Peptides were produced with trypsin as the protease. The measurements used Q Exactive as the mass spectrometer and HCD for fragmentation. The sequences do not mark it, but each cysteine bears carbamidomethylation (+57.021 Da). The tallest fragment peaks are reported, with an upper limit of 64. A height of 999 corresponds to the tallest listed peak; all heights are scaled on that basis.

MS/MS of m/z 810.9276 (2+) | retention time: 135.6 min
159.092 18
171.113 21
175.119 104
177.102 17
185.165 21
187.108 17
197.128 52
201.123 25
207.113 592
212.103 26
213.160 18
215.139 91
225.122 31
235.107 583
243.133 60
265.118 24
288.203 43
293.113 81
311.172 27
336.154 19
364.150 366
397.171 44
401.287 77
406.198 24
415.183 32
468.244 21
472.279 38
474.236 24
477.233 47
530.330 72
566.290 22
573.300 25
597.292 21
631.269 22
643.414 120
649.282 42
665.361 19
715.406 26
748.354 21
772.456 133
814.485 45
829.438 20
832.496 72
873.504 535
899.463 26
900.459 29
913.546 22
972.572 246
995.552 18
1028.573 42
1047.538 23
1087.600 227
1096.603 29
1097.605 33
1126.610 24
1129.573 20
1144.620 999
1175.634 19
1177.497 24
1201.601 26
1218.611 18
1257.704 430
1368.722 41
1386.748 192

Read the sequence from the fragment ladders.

The precursor's neutral mass is 1619.841 Da, given m/z 810.9276 and charge 2+.

y series (read from the C-terminus; start 19.018, water plus a proton):
y1 175.119: +156.101 = R
y2 288.203: +113.084 = L/I
y3 401.287: +113.084 = L/I
y4 530.330: +129.043 = E
y5 643.414: +113.084 = L/I
y6 772.456: +129.042 = E
y7 873.504: +101.048 = T
y8 972.572: +99.068 = V
y9 1087.600: +115.028 = D
y10 1144.620: +57.020 = G
y11 1257.704: +113.084 = L/I
y12 1386.748: +129.044 = E
Remainder from the last y ion to MH+: 234.10 = a mass that would fit A + Y, or F + S, or H + P

b ions, from the N-terminus, starting at a proton (1.007):
b2 235.107: +234.100 = a mass that would fit A + Y, or F + S, or H + P
b3 364.150: +129.043 = E
b4 477.233: +113.083 = L/I
b6 649.282: +172.049 = a mass that would fit D + G
b7 748.354: +99.072 = V

Sequence with mass gaps: {234.100}ELGDVTELELLR. Mass does not tell L from I, so L stands for either.

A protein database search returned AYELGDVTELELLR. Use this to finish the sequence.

Gap 234.100 -> AY (234.100)
The whole peptide comes to 1619.841 Da, against 1619.841 measured.

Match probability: 99%
Peak assignments:
1144.620	y(10)
207.113	a(2)
235.107	b(2)
873.504	y(7)
1257.704	y(11)
364.150	b(3)
972.572	y(8)
1087.600	y(9)
1386.748	y(12)
772.456	y(6)
643.414	y(5)
175.119	y(1)
293.113	internal YE
401.287	y(3)
530.330	y(4)
243.133	internal EL
477.233	b(4)
288.203	y(2)
649.282	b(6)
415.183	internal ELGD
225.122	internal EL-18
201.123	internal VT
265.118	internal YE-28
406.198	internal YEL
1126.610	y(10)-18
631.269	b(6)-18
171.113	internal LG
748.354	b(7)
336.154	a(3)
Probable second peptide in the scan: ITVDHVYAFTAITYPNVYVLK, charge 3, m/z 809.77; its peaks: b(2) 215.139, b(5) 566.290, b(6) 665.361, y(7) 832.496, b(8) 899.463, y(8) 995.552, y(9) 1096.603, b(11) 1218.611